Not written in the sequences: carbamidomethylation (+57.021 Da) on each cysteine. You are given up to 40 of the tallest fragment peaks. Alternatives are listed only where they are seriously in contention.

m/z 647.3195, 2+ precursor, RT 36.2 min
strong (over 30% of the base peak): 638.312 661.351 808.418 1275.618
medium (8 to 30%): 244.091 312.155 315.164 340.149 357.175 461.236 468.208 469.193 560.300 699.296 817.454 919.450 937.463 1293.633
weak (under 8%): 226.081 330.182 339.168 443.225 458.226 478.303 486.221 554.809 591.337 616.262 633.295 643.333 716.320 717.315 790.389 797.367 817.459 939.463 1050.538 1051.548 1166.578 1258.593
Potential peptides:
1) QDIEFTVEQGK, probability 0.99
Mods: none
Elemental formula: C56H88N14O21
Calculated mass: 1292.6248 Da
Bond coverage: 6 of 10
Neutral mass: 1292.624 Da
Termini: one end was not made by the enzyme
Stretches of unproven order: Q1-D2, E8-K11
Annotation: 461.236 (y4), 560.300 (y5), 661.351 (y6), 808.418 (y7), 937.463 (y8), 1050.538 (y9), 244.091 (b2), 357.175 (b3), 486.221 (b4), 633.295 (b5), 315.164 (y3-NH3), 443.225 (y4-H2O), 643.333 (y6-H2O), 919.450 (y8-H2O), 226.081 (b2-H2O), 339.168 (b3-H2O), 340.149 (b3-NH3), 468.208 (b4-H2O), 469.193 (b4-NH3), 616.262 (b5-NH3), 716.320 (b6-H2O), 717.315 (b6-NH3), 458.226 (a4), 638.312 (precursor-H2O++), 1293.633 (precursor), 1051.548 (y9 isotope)

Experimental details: Species of origin: Caulobacter vibrioides NA1000. Sample conditions: strain: NA1000; material: whole cells. The protein sample was treated with trypsin for digestion. The mass spectrometer was timsTOF Pro.